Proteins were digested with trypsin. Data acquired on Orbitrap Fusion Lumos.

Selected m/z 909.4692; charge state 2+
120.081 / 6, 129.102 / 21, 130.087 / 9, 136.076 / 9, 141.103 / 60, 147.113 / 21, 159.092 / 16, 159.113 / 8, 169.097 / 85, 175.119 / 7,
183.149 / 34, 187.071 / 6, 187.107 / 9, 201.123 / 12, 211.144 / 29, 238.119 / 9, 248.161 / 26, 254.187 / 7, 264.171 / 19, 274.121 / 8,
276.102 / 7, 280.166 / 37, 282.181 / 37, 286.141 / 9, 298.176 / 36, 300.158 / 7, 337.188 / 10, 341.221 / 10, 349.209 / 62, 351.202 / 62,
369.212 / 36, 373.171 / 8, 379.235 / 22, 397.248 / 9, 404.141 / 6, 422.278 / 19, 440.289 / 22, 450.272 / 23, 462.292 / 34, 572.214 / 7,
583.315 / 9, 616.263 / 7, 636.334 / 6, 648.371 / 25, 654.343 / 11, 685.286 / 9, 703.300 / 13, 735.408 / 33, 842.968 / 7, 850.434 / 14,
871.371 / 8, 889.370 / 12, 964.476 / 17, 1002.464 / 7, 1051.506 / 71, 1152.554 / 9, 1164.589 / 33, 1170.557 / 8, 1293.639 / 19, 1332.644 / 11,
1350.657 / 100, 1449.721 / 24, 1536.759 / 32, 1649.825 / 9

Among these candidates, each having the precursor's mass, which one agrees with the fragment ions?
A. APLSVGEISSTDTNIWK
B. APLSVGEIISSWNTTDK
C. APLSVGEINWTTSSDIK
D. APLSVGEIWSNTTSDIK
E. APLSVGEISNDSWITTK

E. b and y ions with a match: 13 for A, 12 for B, 12 for C, 12 for D and 20 for E.

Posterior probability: 99%
Ions assigned: 129.102 is y1-H2O; 130.087 is y1-NH3; 141.103 is a2; 147.113 is y1; 159.092 is Imm-W; 159.113 is internal-SV-CO; 169.097 is b2; 183.149 is internal-PL-CO; 187.071 is internal-GE; 187.107 is internal-SV; 201.123 is internal-LS; 211.144 is internal-PL; 248.161 is y2; 254.187 is a3; 264.171 is b3-H2O; 274.121 is internal-SW; 280.166 is internal-PLS-H2O; 282.181 is b3; 286.141 is internal-VGE; 298.176 is internal-PLS; 300.158 is internal-GEI; 341.221 is a4; 349.209 is y3; 351.202 is b4-H2O; 369.212 is b4; 373.171 is internal-SVGE; 397.248 is internal-PLSV; 404.141 is internal-SNDS; 450.272 is b5-H2O; 462.292 is y4; 636.334 is b7-H2O; 648.371 is y5; 654.343 is b7; 735.408 is y6; 850.434 is y7; 964.476 is y8; 1051.506 is y9; 1152.554 is b12-H2O; 1164.589 is y10; 1170.557 is b12; 1293.639 is y11; 1332.644 is y12-H2O; 1350.657 is y12; 1449.721 is y13; 1536.759 is y14; 1649.825 is y15